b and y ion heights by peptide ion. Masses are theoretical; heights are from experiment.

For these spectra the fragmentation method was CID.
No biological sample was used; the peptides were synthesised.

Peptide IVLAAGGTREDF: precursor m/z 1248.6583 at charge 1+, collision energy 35
781.3475	3	y7
839.5098	7	b9
852.3846	2	y8
923.4218	2	y9
968.5524	5	b10
1036.5059	2	y10
1083.5793	100	b11

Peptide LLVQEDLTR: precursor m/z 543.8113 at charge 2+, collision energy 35
175.1190	2	y1
227.1754	42	b2
276.1666	7	y2
326.2438	15	b3
381.1931	4	y6²⁺
389.2507	6	y3
430.7273	72	y7²⁺
454.3024	8	b4
487.2693	6	y8²⁺
504.2776	17	y4
583.3450	5	b5
633.3203	47	y5
698.3719	4	b6
761.3788	77	y6
811.4560	4	b7
860.4472	100	y7
912.5037	3	b8
973.5313	4	y8

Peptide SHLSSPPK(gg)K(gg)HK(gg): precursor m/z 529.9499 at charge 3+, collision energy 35
199.6110	1	y2²⁺
225.0982	46	b2
256.6268	2	b5²⁺
261.1557	11	y1
305.1532	1	b6²⁺
320.6799	9	y3²⁺
338.1823	37	b3
398.2146	9	y2
425.2143	11	b4
441.7488	2	y4²⁺
474.7485	12	b8²⁺
490.2752	13	y5²⁺
512.2463	80	b5
538.8016	93	y6²⁺
582.3176	33	y7²⁺
595.8174	10	b9²⁺
609.2991	3	b6
625.8336	64	y8²⁺
640.3525	10	y3
664.3469	19	b10²⁺
682.3757	100	y9²⁺
706.3519	1	b7
882.4904	1	y4
979.5432	3	y5
1076.5959	2	y6

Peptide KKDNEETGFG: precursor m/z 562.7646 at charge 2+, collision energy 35
223.1077	19	y2
257.1972	3	b2
280.1292	5	y3
372.2242	10	b3
381.1768	14	y4
423.2036	7	b7²⁺
451.7143	13	b8²⁺
486.2671	7	b4
498.7171	20	y9²⁺
510.2195	15	y5
525.2485	100	b9²⁺
615.3097	20	b5
639.2620	1	y6
744.3522	32	b6
753.3050	6	y7
845.4000	27	b7
868.3319	3	y8
902.4214	36	b8
996.4269	10	y9